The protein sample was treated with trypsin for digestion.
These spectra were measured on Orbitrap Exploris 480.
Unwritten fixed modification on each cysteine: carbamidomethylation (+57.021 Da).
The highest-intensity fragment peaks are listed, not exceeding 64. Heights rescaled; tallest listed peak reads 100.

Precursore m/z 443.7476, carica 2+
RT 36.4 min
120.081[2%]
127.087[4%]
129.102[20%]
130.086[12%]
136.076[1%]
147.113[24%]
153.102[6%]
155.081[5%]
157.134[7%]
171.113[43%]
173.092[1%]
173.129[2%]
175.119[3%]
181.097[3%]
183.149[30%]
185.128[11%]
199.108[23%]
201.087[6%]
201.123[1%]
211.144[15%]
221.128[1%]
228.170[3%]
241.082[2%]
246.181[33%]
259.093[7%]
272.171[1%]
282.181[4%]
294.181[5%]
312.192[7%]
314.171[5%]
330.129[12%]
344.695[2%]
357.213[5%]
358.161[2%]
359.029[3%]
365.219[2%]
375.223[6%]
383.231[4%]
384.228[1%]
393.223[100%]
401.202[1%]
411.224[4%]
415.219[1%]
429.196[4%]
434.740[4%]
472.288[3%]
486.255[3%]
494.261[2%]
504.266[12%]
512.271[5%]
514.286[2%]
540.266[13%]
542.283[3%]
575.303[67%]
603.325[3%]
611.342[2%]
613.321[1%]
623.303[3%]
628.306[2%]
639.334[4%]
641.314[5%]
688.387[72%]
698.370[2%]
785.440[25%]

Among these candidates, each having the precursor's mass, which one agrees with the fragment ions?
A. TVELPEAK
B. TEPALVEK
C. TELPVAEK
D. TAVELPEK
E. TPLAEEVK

TPLAEEVK, labeled E.

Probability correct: 99%
Peaks accounted for:
129.102: y(1)-H2O
130.086: y(1)-NH3
147.113: y(1)
157.134: internal LA-CO
171.113: a(2)
173.092: internal AE-CO
181.097: b(2)-H2O
183.149: internal PL-CO
185.128: internal LA
199.108: b(2)
201.087: internal AE
211.144: internal PL
228.170: y(2)-H2O
241.082: internal EE-H2O
246.181: y(2)
259.093: internal EE
282.181: internal PLA
294.181: b(3)-H2O
312.192: b(3)
314.171: internal LAE
330.129: internal AEE
344.695: y(6)²⁺
357.213: y(3)-H2O
358.161: internal EEV
365.219: b(4)-H2O
375.223: y(3)
383.231: b(4)
393.223: y(7)²⁺
411.224: internal PLAE
429.196: internal AEEV
434.740: parent-H2O²⁺
486.255: y(4)-H2O
494.261: b(5)-H2O
504.266: y(4)
512.271: b(5)
540.266: internal PLAEE
575.303: y(5)
613.321: a(6)
623.303: b(6)-H2O
639.334: internal PLAEEV
641.314: b(6)
688.387: y(6)
785.440: y(7)